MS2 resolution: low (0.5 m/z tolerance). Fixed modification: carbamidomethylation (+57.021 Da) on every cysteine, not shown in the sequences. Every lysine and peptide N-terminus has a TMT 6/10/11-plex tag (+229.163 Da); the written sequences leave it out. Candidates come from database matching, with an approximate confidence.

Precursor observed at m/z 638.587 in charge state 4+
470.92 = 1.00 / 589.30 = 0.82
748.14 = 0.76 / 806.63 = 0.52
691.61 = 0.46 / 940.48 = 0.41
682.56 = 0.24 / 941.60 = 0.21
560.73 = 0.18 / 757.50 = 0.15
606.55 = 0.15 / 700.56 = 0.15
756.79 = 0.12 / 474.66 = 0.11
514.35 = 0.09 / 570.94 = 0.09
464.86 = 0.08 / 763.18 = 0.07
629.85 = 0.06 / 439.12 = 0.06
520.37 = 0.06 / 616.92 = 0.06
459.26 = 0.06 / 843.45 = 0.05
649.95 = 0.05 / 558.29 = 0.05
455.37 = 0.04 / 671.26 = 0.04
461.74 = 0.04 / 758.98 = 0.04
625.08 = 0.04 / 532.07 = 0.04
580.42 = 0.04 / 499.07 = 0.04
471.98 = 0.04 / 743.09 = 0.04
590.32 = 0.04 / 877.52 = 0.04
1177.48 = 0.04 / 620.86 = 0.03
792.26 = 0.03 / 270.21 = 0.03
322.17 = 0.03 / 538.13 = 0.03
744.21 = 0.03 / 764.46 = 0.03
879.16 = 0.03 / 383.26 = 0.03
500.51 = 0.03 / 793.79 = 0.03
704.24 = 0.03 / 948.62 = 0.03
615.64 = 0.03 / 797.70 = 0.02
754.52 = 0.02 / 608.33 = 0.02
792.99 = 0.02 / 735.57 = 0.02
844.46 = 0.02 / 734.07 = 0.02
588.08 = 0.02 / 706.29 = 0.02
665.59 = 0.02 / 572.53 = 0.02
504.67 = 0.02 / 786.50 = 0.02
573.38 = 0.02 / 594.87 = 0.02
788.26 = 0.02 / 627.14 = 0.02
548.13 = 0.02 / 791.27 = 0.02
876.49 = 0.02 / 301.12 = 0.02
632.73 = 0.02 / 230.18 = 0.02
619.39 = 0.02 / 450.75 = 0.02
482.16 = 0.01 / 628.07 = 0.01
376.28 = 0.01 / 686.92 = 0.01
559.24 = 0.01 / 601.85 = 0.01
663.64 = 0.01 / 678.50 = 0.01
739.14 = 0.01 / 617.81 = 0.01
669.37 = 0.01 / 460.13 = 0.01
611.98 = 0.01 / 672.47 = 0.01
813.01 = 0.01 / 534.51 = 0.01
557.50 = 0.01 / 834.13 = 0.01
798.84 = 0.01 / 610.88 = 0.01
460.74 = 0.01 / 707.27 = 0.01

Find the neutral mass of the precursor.
The calculation (m/z − 1.00728) × 4 returns 2550.319 Da.

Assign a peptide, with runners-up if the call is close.
CGQESHVLASTLVPGDLVHFR
Reliability: almost certain, 99%
Competing matches: none

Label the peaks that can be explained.
mz,ion
322.17,y2
459.26,y3
460.13,y3 isotope
470.92,y8++
514.35,b7++
570.94,b8++
606.55,b9++
649.95,b10++
691.61,b11-H2O++
700.56,b11++
704.24,b4
748.14,b12-H2O++
756.79,b12++
806.63,b13++
843.45,y7
844.46,y7 isotope
940.48,y8
941.60,y8 isotope

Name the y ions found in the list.
y2, y3, y7 and y8.